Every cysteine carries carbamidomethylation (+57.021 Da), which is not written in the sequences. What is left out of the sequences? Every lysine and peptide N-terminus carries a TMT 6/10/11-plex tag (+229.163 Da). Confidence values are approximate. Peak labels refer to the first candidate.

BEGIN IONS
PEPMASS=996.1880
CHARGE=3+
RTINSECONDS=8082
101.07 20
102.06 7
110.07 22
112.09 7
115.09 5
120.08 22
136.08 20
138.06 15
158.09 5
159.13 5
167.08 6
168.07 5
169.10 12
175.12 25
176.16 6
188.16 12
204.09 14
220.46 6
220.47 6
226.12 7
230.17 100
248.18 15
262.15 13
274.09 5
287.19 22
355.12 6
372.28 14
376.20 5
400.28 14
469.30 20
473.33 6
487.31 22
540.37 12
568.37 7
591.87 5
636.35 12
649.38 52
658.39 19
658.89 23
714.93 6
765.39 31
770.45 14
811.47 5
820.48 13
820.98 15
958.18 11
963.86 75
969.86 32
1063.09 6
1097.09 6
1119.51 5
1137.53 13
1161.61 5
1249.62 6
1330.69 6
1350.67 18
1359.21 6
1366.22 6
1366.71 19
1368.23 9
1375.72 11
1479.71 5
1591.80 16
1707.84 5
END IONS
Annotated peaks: 101.07 -> immonium Q; 102.06 -> immonium E; 112.09 -> immonium R-NH3; 120.08 -> immonium F; 158.09 -> y1-NH3; 175.12 -> y1; 230.17 -> intact tag; 262.15 -> y2; 287.19 -> b1; 372.28 -> a2; 376.20 -> y3; 400.28 -> b2; 469.30 -> b3-H3PO4; 568.37 -> b4-H3PO4; 591.87 -> b7-H3PO4++; 636.35 -> y5; 649.38 -> b8-H3PO4++; 765.39 -> y6; 820.48 -> b11-H3PO4++; 820.98 -> b11-H3PO4++ M+1; 1119.51 -> y9-NH3; 1249.62 -> y10; 1350.67 -> y11; 1591.80 -> y13
Peptide call: GLS[Phospho]VEKQDLQTLQQDEFLNSR, probability 95%
Calculated mass: 2985.5214 Da | Explained intensity: 48% | From protein: Aftiphilin (Aftph, Q80WT5) | Protein positions: 309-329 | Residues the ladder does not order: S3-D8, L9-Q10, L12-D15, F17-L18

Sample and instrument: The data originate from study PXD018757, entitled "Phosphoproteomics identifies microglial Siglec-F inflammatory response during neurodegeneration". Biological source: Mus musculus. The sample: method: TMT labelled, phosphopeptide enrichment, LC-MS/MS. The protein sample was treated with trypsin for digestion. How were the ions fragmented? By HCD.